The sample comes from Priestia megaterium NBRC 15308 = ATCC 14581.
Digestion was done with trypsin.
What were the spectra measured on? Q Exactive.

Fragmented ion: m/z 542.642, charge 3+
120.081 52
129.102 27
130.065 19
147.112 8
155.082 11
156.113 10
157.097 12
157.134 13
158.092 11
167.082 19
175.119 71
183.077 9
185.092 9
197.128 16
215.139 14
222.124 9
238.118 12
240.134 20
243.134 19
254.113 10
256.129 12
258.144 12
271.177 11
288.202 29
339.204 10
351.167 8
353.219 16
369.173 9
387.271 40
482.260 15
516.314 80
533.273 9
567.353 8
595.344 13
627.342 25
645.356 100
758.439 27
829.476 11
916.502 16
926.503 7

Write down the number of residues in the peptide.
Residues: 14.

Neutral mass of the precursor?
1624.904 Da. Working: subtract the proton mass 1.00728 from the m/z, then multiply by 3.

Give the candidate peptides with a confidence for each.
EKELLPSAIEEVLR 99%

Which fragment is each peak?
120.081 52 n/a
129.102 27 n/a
130.065 19 n/a
147.112 8 n/a
155.082 11 n/a
156.113 10 n/a
157.097 12 n/a
157.134 13 n/a
158.092 11 y1-NH3
167.082 19 n/a
175.119 71 y1
183.077 9 n/a
185.092 9 b3-H2O(2+)
197.128 16 n/a
215.139 14 int(EL-CO)
222.124 9 n/a
238.118 12 int(PSA-H2O)
240.134 20 b2-H2O
243.134 19 int(EL)
254.113 10 n/a
256.129 12 int(PSA)
258.144 12 b2
271.177 11 y2-NH3
288.202 29 y2
339.204 10 n/a
351.167 8 n/a
353.219 16 n/a
369.173 9 b3-H2O
387.271 40 y3
482.260 15 b4-H2O
516.314 80 y4
533.273 9 n/a
567.353 8 n/a
595.344 13 b5-H2O
627.342 25 y5-H2O
645.356 100 y5
758.439 27 y6
829.476 11 y7
916.502 16 y8
926.503 7 n/a

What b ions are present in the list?
b2.

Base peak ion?
That peak, m/z 645.356, is y5: the last 5 residues (EEVLR), charge 1+.